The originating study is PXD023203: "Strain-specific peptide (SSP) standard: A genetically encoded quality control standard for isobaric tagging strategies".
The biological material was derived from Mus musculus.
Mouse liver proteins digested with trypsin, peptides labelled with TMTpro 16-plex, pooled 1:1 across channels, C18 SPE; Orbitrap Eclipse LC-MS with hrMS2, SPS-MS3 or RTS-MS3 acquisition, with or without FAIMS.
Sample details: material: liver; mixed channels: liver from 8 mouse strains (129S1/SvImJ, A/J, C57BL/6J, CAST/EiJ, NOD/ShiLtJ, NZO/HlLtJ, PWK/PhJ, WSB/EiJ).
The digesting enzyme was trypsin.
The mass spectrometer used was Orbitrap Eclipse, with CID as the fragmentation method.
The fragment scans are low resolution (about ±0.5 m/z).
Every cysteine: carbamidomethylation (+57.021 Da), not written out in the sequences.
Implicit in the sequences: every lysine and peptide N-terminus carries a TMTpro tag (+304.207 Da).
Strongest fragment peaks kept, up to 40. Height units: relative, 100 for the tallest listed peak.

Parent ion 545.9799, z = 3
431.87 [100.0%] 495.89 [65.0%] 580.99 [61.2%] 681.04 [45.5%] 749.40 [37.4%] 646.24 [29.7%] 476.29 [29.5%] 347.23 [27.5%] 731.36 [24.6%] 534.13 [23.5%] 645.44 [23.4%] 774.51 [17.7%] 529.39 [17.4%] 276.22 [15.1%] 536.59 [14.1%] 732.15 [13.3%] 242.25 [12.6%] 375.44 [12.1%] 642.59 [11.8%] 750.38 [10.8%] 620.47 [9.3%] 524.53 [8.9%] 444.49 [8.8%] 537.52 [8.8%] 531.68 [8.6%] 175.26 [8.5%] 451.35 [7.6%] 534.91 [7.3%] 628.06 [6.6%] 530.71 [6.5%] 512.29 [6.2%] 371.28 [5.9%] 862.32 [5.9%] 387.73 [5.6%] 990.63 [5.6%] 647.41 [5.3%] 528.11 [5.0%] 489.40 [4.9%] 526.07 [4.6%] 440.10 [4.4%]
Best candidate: TTIELQVAEATR (0.99)
Modifications: only the fixed ones
Elemental formula: C64[13C]7H123N17[15N]2O24
Mass error: +0.9 ppm
Matched intensity: 80%
Bond coverage: 8 of 11
Residues the ladder does not order: T1-I3, V7-A8
Interpreted peaks:
175.26: y1
276.22: y2
347.23: y3
375.44: b4^2
387.73: y7^2
431.87: b5^2
444.49: y8^2
476.29: y4
489.40: b2-H2O
495.89: b6^2
529.39: y5-H2O
536.59: b7-H2O^2
580.99: b8^2
620.47: b3
645.44: b9^2
646.24: y6
647.41: y6 13C
681.04: b10^2
731.36: b11^2 or b4-H2O
749.40: b4
750.38: b4 13C
774.51: y7
990.63: b6